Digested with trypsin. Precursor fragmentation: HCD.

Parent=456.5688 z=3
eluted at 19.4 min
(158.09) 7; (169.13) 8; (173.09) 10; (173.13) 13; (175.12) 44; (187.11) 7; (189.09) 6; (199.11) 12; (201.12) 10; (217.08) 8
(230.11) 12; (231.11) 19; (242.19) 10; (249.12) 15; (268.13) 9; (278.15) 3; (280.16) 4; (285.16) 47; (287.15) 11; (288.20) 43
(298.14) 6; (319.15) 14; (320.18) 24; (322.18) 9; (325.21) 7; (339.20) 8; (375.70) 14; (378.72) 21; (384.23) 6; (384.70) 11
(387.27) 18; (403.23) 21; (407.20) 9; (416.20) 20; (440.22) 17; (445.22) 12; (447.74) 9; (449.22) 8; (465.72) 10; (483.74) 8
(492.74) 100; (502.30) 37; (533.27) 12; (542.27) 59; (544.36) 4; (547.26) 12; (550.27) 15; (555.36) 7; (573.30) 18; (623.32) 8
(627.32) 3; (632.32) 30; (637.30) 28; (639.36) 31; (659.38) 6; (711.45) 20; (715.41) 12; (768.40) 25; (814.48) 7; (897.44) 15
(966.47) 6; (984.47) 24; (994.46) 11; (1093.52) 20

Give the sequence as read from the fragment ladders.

The 3+ precursor at m/z 456.5688 corresponds to a neutral mass of 1366.685 Da.

y ladder from the C-terminus, baseline water + proton = 19.018:
y1 175.12: +156.10 = R
y2 288.20: +113.08 = L/I
y3 387.27: +99.07 = V
y4 502.30: +115.03 = D
y5 639.36: +137.06 = H
y6 768.40: +129.04 = E
y7 897.44: +129.04 = E
y8 984.47: +87.03 = S
From the last y ion up to MH+: 383.22 = residues left unassigned

b ladder as read from the N-terminus, with a proton (1.007) as the base:
b2 285.16: +284.15 = a gap (could be Q + R, in either order)
b3 384.23: +99.07 = V

Putting the steps together: {284.15}VSEEHDVLR. This is not a full sequence. Read L as L or I.

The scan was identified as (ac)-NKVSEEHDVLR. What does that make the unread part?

Gap 284.15 -> (ac)-NK (284.148)
The whole peptide comes to 1366.684 Da, against 1366.685 measured.

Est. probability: 0.99
What each peak is: y(1)-NH3 158.09, y(1) 175.12, VS internal 187.11, SE-CO internal 189.09, SE internal 217.08, b(2)-NH3 268.13, b(2) 285.16, y(2) 288.20, y(5)²⁺ 320.18, y(6)-H2O²⁺ 375.70, b(3) 384.23, y(6)²⁺ 384.70, y(3) 387.27, y(7)-H2O²⁺ 440.22, y(7)²⁺ 449.22, y(8)-H2O²⁺ 483.74, y(8)²⁺ 492.74, y(4) 502.30, y(9)-H2O²⁺ 533.27, y(9)²⁺ 542.27, y(5) 639.36, y(6) 768.40, y(7) 897.44, y(8)-H2O 966.47, y(8) 984.47